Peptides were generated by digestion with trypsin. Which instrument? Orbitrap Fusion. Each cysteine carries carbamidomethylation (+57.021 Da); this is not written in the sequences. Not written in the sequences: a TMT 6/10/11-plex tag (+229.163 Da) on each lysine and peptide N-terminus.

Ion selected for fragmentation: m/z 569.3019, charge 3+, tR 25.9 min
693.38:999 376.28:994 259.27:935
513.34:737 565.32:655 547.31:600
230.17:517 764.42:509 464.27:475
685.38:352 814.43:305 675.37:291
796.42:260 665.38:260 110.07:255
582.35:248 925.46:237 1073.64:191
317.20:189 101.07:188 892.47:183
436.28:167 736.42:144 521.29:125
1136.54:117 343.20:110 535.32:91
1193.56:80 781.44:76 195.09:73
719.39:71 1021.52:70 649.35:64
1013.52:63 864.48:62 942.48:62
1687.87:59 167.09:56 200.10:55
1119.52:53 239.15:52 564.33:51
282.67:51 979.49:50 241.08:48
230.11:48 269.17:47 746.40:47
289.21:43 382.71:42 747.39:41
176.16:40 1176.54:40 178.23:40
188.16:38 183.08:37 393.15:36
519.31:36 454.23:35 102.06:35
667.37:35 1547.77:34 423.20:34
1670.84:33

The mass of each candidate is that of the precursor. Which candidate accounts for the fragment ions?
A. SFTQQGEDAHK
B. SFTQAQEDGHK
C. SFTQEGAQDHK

The answer is SFTQAQEDGHK, option B.

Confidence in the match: near certain, 99%
Identified fragments:
m/z 693.38: b4
m/z 376.28: y1
m/z 513.34: y2
m/z 565.32: b3
m/z 547.31: b3-H2O
m/z 230.17: tag ion
m/z 764.42: b5
m/z 464.27: b2
m/z 685.38: y4
m/z 814.43: y5
m/z 675.37: b4-H2O
m/z 796.42: y5-H2O
m/z 665.38: a4
m/z 110.07: H immonium
m/z 925.46: y6-NH3
m/z 317.20: b1
m/z 101.07: Q immonium
m/z 892.47: b6
m/z 436.28: a2
m/z 736.42: a5
m/z 1136.54: b8
m/z 343.20: y4²⁺
m/z 1193.56: b9
m/z 195.09: internal-GH
m/z 1021.52: b7
m/z 1013.52: y7
m/z 864.48: a6
m/z 942.48: y6
m/z 167.09: internal-GH-CO
m/z 200.10: internal-QA
m/z 1119.52: b8-NH3
m/z 230.11: internal-TQ
m/z 746.40: b5-H2O
m/z 289.21: a1
m/z 747.39: b5-NH3
m/z 1176.54: b9-NH3
m/z 102.06: E immonium
m/z 667.37: y4-H2O